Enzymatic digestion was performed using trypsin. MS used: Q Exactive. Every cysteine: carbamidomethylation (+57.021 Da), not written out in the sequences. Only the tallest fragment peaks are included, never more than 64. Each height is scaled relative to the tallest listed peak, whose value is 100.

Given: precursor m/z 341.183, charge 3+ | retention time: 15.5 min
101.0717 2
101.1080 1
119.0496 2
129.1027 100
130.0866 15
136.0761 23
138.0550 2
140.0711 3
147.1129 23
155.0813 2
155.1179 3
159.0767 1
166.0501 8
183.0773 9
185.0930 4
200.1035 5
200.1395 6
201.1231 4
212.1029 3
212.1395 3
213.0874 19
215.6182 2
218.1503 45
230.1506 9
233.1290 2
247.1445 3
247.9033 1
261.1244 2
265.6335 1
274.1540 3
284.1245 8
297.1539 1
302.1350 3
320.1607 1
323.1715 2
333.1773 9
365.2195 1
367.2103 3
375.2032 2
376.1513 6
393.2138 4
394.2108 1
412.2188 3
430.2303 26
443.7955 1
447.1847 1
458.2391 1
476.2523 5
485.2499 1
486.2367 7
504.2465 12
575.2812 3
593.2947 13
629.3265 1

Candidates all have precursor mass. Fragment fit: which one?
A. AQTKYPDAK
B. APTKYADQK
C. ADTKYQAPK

(A)
b and y ions with a match: 8 for A, 1 for B and 1 for C.

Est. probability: 99%
Fragment ions: [(129.10, "y1-H2O"), (218.15, "y2"), (430.23, "y4"), (147.11, "y1"), (136.08, "immonium Y"), (213.09, "internal-PD"), (130.09, "y1-NH3"), (593.29, "y5"), (504.25, "internal-KYPD"), (230.15, "internal-TK"), (333.18, "y3"), (183.08, "b2-NH3"), (284.12, "b3-NH3"), (200.14, "y2-H2O"), (376.15, "internal-YPD"), (200.10, "b2"), (393.21, "internal-TKY"), (201.12, "y2-NH3"), (185.09, "internal-PD-CO"), (212.14, "internal-TK-H2O"), (412.22, "b4-NH3"), (575.28, "b5-NH3"), (215.62, "y4^2+"), (233.13, "internal-YP-CO"), (375.20, "internal-TKY-H2O"), (101.07, "immonium Q"), (261.12, "internal-YP"), (101.11, "immonium K"), (297.15, "y5^2+"), (447.18, "internal-YPDA")]